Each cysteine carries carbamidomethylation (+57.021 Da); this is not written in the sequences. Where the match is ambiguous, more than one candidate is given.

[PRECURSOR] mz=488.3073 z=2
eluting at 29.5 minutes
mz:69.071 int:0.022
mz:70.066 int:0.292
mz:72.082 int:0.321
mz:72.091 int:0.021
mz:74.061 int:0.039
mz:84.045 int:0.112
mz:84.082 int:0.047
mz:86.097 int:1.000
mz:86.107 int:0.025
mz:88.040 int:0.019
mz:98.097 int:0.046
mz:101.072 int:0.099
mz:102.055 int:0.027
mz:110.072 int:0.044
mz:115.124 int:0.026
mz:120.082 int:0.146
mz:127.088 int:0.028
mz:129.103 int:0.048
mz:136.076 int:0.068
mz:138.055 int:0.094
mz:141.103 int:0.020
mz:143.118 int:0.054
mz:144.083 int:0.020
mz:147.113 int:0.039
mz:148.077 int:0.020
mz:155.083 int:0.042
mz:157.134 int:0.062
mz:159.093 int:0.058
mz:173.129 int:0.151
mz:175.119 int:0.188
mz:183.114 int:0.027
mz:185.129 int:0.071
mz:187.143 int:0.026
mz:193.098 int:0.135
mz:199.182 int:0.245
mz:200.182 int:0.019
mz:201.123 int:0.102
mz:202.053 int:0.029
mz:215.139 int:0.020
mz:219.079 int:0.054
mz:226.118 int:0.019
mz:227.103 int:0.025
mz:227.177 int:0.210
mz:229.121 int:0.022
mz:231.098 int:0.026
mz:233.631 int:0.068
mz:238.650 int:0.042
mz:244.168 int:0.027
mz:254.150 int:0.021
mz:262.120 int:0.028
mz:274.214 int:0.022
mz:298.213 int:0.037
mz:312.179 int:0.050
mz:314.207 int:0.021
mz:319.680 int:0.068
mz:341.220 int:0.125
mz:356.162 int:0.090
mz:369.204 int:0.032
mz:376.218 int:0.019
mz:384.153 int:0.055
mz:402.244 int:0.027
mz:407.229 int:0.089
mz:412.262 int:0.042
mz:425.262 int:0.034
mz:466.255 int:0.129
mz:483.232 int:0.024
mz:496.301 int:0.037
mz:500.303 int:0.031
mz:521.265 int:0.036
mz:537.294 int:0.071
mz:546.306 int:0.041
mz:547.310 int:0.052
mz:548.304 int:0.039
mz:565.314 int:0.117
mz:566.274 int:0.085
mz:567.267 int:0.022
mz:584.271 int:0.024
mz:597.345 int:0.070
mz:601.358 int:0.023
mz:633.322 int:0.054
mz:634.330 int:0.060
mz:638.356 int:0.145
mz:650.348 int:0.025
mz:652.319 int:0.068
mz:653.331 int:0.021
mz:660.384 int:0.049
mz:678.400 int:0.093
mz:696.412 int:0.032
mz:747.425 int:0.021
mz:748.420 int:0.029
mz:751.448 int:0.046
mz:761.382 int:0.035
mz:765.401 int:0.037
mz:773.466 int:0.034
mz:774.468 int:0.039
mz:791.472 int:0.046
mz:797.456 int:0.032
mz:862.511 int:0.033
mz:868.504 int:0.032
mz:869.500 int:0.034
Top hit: LAILYAK[Formyl]R
Confidence: 75%
Observed mass: 974.600 Da
Assigned peaks: 86.097 = imm L/I | 136.076 = imm Y | 157.134 = a2 | 175.119 = y1 | 185.129 = b2 | 298.213 = b3 | 402.244 = y3 | 565.314 = y4 | 678.400 = y5 | 791.472 = y6 | 862.511 = y7

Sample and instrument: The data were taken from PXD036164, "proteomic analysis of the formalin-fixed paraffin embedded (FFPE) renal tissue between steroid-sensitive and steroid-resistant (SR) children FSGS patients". The sample was prepared from Homo sapiens. The digest was prepared with trypsin. Acquisition: HCD on Q Exactive HF.